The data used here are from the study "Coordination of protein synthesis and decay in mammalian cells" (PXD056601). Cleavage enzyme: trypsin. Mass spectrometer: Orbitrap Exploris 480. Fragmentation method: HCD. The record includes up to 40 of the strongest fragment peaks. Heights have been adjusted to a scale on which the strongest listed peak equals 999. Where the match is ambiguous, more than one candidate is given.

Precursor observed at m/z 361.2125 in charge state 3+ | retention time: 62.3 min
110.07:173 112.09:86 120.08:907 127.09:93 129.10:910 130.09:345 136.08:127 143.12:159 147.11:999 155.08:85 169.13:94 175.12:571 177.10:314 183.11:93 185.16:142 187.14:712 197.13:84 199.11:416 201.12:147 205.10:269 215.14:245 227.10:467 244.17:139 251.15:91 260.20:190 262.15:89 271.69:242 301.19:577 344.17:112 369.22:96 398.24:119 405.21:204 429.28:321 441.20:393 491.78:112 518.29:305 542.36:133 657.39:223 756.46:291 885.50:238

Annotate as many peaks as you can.
129.10 is y1-18, 130.09 is y1-17, 147.11 is y1, 169.13 is a2, 197.13 is b2, 244.17 is y2, 271.69 is y5(2+), 301.19 is y3, 429.28 is y4, 441.20 is int. PEVD, 491.78 is y9(2+), 542.36 is y5, 657.39 is y6, 756.46 is y7, 885.50 is y8

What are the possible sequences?
1) VPEVDIKGPK - 0.99

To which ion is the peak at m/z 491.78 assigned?
Ion y9(2+) is the peak at m/z 491.78: the last 9 residues (PEVDIKGPK), charge 2+.

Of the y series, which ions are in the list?
y1, y2, y3, y4, y5, y6, y7, y8 and y9.

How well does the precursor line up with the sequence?
Calculated m/z 361.2132 implies an error of -2.1 ppm.

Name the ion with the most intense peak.
m/z 147.11 is assigned as y1, that is, the last residue (K), charge 1+.